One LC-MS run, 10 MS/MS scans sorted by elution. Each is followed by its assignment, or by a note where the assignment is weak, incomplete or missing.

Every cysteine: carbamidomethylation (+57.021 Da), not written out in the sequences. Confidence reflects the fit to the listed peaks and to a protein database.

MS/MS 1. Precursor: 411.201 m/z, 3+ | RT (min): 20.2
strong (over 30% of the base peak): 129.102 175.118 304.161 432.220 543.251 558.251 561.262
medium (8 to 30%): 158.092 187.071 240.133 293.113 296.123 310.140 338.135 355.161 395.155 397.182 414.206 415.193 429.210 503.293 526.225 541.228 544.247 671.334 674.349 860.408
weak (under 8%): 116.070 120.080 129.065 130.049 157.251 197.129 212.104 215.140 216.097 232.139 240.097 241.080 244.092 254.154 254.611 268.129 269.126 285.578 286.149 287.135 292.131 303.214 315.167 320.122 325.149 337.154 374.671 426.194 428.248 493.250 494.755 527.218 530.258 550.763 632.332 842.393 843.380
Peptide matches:
1. NEKGEIEQER | near certain, 99%
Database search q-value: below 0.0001
Peak identities: y(1)-NH3+ at 158.092, y(1)+ at 175.118, internal-GE at 187.071, a(2)+ at 216.097, b(2)+ at 244.092, y(2)-H2O+ at 286.149, y(2)-NH3+ at 287.135, y(2)+ at 304.161, internal-EKG at 315.167, b(3)-NH3+ at 355.161, y(3)-H2O+ at 414.206, y(3)-NH3+ at 415.193, internal-KGEI at 428.248, b(4)+ at 429.210, y(3)+ at 432.220, y(8)++ at 494.755, a(5)+ at 530.258, b(5)-NH3+ at 541.228, y(4)-H2O+ at 543.251, y(9)-NH3++ at 550.763, b(5)+ at 558.251, y(4)+ at 561.262, b(6)+ at 671.334, y(5)+ at 674.349, y(7)-H2O+ at 842.393, y(7)-NH3+ at 843.380, y(7)+ at 860.408

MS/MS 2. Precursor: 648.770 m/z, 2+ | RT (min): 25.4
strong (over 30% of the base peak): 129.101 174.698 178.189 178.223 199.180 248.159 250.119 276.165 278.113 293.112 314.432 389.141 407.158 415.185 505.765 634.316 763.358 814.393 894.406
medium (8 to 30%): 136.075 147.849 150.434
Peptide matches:
1. ADTDMEGSVDTR | very likely, 90%
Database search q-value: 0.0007
Source protein: Phospholipid-transporting ATPase ABCA7 (ABCA7, Q8IZY2)
Species: Homo sapiens
Peak identities: y(2)+ at 276.165, y(6)+ at 634.316, y(7)+ at 763.358, y(8)+ at 894.406

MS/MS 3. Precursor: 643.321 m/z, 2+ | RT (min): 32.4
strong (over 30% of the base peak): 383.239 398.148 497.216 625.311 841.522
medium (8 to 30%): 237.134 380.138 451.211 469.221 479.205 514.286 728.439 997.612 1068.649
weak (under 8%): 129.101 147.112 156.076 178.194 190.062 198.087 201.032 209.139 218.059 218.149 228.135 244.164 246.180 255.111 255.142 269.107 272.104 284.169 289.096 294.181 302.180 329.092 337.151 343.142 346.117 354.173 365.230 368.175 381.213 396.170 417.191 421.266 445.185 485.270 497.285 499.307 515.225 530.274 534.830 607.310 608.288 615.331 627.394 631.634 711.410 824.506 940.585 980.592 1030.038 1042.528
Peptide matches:
1. KCKPEEMHVK | very likely, 90%
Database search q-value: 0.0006
Source protein: Beta-defensin 126 (DEFB126, Q9BYW3)
Species: Homo sapiens
Peak identities: y(1)-H2O+ at 129.101, y(1)+ at 147.112, y(2)+ at 246.180, b(2)-NH3+ at 272.104, y(3)-H2O+ at 365.230, y(3)+ at 383.239, b(4)+ at 514.286, b(5)-H2O+ at 625.311

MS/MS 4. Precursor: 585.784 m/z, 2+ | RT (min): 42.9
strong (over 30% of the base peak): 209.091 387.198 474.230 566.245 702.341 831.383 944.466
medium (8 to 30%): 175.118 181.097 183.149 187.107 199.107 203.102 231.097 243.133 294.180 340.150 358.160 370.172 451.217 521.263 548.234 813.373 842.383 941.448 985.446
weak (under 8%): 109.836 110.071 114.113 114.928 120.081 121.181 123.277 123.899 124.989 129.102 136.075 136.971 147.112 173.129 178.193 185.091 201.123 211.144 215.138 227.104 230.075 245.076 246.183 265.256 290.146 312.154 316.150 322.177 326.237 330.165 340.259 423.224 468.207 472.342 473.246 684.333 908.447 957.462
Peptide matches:
1. EPIEDLSPDR | near certain, 99%
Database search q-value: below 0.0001
Source protein: Endoplasmic reticulum transmembrane helix translocase (ATP13A1, Q9HD20)
Species: Homo sapiens
Peak identities: internal-LS-CO at 173.129, y(1)+ at 175.118, internal-PI-CO at 183.149, internal-SP at 185.091, a(2)+ at 199.107, internal-LS at 201.123, b(2)-H2O+ at 209.091, internal-PI at 211.144, internal-IE-CO at 215.138, b(2)+ at 227.104, internal-IE at 243.133, internal-ED at 245.076, y(2)+ at 290.146, internal-DLS at 316.150, b(3)-H2O+ at 322.177, internal-IED-H2O at 340.150, internal-IED at 358.160, y(3)-NH3+ at 370.172, y(3)+ at 387.198, b(4)-H2O+ at 451.217, y(4)+ at 474.230, y(9)++ at 521.263, b(5)-H2O+ at 566.245, y(6)-H2O+ at 684.333, y(6)+ at 702.341, y(7)-H2O+ at 813.373, y(7)+ at 831.383, y(8)+ at 944.466

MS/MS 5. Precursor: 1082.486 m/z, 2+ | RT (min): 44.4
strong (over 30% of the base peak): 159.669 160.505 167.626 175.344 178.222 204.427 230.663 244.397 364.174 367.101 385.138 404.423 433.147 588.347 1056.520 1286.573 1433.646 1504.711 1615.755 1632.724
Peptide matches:
1. SGQCVQAFETHESDINSVR | very likely, 90%
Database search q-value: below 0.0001
Source protein: Guanine nucleotide-binding protein subunit beta-5 (GNB5, O14775)
Species: Homo sapiens
Peak identities: b(4)+ at 433.147, y(5)+ at 588.347, y(9)+ at 1056.520, y(11)+ at 1286.573, y(12)+ at 1433.646, y(13)+ at 1504.711, y(14)-NH3+ at 1615.755

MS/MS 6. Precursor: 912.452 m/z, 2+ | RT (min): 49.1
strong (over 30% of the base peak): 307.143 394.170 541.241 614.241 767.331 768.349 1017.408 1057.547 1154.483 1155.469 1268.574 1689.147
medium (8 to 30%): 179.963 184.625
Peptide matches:
1. KVESIIHSYPEFSCK | very likely, 90%
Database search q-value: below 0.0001
Source protein: Peroxisomal acyl-coenzyme A oxidase 2 (ACOX2, Q99424)
Species: Homo sapiens
Peak identities: y(2)+ at 307.143, y(3)+ at 394.170, y(4)+ at 541.241, y(6)+ at 767.331, y(8)+ at 1017.408, b(9)+ at 1057.547, y(9)+ at 1154.483

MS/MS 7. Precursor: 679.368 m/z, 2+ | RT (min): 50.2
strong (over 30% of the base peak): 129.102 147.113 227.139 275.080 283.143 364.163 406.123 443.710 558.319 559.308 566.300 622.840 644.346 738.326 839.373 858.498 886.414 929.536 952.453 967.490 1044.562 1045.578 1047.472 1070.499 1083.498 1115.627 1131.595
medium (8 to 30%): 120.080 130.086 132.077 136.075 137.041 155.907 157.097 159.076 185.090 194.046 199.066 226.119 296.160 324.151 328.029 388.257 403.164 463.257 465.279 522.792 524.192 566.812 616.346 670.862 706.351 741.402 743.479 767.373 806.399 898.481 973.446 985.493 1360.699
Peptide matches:
1. (ac)-ALSDADVQKQIK | near certain, 99%
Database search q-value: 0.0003
Source protein: V-type proton ATPase subunit E 1 (ATP6V1E1, P36543)
Species: Homo sapiens
Peak identities: y(1)-H2O+ at 129.102, y(1)-NH3+ at 130.086, y(1)+ at 147.113, b(2)+ at 227.139, b(3)-H2O+ at 296.160, y(3)+ at 388.257, y(8)++ at 465.279, y(9)++ at 522.792, y(10)++ at 566.300, y(11)++ at 622.840, precursor-NH3++ at 670.862, y(6)+ at 743.479, y(7)+ at 858.498, y(8)+ at 929.536, y(9)+ at 1044.562, y(10)+ at 1131.595
Probable co-eluting peptide: KLECLPPEPSPDDPESVK [z=3] - y(5)+ at 559.308, y(8)+ at 886.414, b(8)+ at 967.490, y(9)+ at 973.446, y(10)+ at 1070.499

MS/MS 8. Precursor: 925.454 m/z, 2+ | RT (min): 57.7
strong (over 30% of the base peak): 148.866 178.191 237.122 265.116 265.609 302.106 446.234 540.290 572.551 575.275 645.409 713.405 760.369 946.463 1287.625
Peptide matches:
1. TYNALNNLSVNAENQGK | very likely, 90%
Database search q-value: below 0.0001
Source protein: Armadillo repeat-containing X-linked protein 1 (ARMCX1, Q9P291)
Species: Homo sapiens
Peak identities: a(2)+ at 237.122, b(2)+ at 265.116, y(4)+ at 446.234, y(5)+ at 575.275, y(7)+ at 760.369, y(9)+ at 946.463, y(12)+ at 1287.625

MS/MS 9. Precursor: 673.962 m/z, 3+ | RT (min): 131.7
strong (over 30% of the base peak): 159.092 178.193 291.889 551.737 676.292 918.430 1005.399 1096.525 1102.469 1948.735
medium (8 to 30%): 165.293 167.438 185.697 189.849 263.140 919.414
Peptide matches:
1. (pyro)-QFAPQSLYNMMGEAYMR | toss-up, 60%
Peak identities: y(9)++ at 551.737, b(8)+ at 918.430, y(9)+ at 1102.469

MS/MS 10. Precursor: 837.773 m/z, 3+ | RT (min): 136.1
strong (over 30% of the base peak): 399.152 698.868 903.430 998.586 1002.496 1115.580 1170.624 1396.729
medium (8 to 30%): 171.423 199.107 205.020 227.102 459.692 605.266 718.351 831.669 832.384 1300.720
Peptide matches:
1. (pyro)-QAAVDHINAVIPEGDPENTLLALK | very likely, 90%
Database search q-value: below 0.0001
Source protein: Ras GTPase-activating-like protein IQGAP2 (IQGAP2, Q13576)
Species: Homo sapiens
Peak identities: internal-PE-CO at 199.107, internal-PE at 227.102, internal-PEGD at 399.152, b(6)+ at 605.266, y(13)++ at 698.868, b(7)+ at 718.351, b(9)+ at 903.430, y(9)+ at 998.586, b(10)+ at 1002.496, b(11)+ at 1115.580, y(11)+ at 1170.624, y(13)+ at 1396.729

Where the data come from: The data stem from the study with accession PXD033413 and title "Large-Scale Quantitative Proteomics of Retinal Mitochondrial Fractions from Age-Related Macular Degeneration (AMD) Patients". The sample material stems from Homo sapiens. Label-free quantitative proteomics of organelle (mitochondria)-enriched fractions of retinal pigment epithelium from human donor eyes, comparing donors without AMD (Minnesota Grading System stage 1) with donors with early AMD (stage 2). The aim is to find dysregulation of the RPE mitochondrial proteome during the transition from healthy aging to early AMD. Conditions of this sample: material: retinal pigment epithelium, organelle-enriched fraction; clinical group: early AMD (Minnesota Grading System stage 2). Proteolysis: trypsin. The instrument was Orbitrap Fusion Lumos.